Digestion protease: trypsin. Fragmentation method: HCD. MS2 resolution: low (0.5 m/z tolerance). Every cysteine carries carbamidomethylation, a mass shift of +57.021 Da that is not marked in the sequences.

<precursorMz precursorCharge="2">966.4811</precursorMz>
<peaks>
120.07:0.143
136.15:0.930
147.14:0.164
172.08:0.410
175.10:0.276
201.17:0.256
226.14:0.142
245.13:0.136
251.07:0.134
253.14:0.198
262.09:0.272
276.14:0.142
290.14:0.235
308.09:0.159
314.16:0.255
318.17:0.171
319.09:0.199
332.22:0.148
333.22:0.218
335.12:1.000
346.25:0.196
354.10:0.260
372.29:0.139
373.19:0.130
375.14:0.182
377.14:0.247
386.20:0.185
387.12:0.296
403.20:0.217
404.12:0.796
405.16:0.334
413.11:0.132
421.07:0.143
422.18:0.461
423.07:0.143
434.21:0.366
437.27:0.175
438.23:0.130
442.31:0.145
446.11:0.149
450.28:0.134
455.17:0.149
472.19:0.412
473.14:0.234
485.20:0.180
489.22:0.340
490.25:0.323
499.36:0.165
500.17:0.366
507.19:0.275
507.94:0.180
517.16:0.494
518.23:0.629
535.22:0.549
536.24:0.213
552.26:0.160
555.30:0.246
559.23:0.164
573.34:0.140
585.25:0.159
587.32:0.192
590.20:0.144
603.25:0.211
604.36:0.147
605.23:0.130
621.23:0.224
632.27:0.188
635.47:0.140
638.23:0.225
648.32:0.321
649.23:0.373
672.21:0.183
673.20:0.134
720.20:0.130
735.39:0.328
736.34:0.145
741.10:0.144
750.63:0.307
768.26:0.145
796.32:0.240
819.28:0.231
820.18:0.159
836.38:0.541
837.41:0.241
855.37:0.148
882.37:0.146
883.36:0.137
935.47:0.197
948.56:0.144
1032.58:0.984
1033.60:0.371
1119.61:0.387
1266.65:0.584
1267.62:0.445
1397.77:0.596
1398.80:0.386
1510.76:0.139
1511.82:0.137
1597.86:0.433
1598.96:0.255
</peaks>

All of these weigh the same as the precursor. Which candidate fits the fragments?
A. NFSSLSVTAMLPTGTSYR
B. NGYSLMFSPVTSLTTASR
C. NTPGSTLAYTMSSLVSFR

Answer: B (NGYSLMFSPVTSLTTASR).

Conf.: firm
Labelled peaks:
immonium F: 120.07
immonium Y: 136.15
b2+: 172.08
y1+: 175.10
y2-NH3+: 245.13
y2+: 262.09
b3-NH3+: 318.17
y3+: 333.22
b3+: 335.12
b4-H2O+: 404.12
b4+: 422.18
b4+ isotope: 423.07
y4+: 434.21
a5+: 507.19
b5-H2O+ or y10++: 517.16
b5-NH3+ or y5-NH3+: 518.23
b5+ or y5+: 535.22
a6+: 638.23
y6+ or b6-H2O+: 648.32
b6-NH3+: 649.23
y7+: 735.39
y7+ isotope: 736.34
b7-NH3+: 796.32
y8+: 836.38
y8+ isotope: 837.41
b8-H2O+: 882.37
y9+: 935.47
y10+: 1032.58
y10+ isotope: 1033.60
y11+: 1119.61
y12+: 1266.65
y12+ isotope: 1267.62
y13+: 1397.77
y13+ isotope: 1398.80
y14+: 1510.76
y14+ isotope: 1511.82
y15+: 1597.86
y15+ isotope: 1598.96